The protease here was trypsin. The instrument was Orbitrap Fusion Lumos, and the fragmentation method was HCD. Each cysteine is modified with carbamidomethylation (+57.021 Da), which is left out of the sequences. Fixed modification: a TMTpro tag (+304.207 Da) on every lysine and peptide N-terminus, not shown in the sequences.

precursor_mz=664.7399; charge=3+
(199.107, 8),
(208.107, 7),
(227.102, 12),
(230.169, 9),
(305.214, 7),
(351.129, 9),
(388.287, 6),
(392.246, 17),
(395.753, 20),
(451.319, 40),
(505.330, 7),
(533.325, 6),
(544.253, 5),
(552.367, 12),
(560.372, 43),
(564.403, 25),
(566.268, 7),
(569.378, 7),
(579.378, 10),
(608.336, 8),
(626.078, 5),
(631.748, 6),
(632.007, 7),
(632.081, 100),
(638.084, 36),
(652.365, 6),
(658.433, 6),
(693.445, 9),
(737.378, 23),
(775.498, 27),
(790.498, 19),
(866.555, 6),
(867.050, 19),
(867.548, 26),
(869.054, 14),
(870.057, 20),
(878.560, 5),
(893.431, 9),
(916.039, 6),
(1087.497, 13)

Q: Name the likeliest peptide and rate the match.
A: SLKLS(+79.97)PVQK
Posterior probability: 99%
Alternative assignments: none found

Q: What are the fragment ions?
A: y1 at 451.319, y2 at 579.378, y4 at 775.498, b1 at 392.246, b2 at 505.330, b5-H3PO4++ at 560.372, b7-H3PO4++ at 658.433, prec-H3PO4+++ at 632.081, tag ion at 305.214